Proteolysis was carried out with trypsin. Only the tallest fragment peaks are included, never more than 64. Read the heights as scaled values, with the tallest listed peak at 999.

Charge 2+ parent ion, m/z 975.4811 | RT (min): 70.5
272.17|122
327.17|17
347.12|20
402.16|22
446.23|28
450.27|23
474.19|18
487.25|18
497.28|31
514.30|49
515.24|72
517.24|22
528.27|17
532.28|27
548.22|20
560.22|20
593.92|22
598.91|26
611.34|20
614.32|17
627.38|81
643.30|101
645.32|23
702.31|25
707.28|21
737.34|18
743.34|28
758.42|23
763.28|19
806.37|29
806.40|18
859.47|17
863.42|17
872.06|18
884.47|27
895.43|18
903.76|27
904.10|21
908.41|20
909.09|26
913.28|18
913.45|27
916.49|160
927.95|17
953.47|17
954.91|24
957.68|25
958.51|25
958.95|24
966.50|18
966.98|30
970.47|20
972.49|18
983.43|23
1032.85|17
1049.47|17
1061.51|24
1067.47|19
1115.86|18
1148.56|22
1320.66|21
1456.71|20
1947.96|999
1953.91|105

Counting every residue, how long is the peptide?
The peptide is 18 residues long.

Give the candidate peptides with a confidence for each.
1. AAGSDLQYEVGTMIEIPR (secure)

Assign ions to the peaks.
272.17: y2
514.30: y4
627.38: y5
758.42: y6
859.47: y7
916.49: y8
402.16: b5
515.24: b6
643.30: b7
806.37: b8
497.28: y4-NH3
645.32: y11-H2O 2+
895.43: y16-H2O 2+
966.98: precursor-NH3 2+
487.25: internal MIEI

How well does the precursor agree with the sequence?
The expected m/z is 975.4855, making the error -4.5 ppm.

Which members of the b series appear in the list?
b5, b6, b7 and b8.

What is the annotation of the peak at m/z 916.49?
m/z 916.49 is identified as y8, representing the last 8 residues (GTMIEIPR), charge 1+.

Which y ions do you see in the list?
y2, y4, y5, y6, y7 and y8.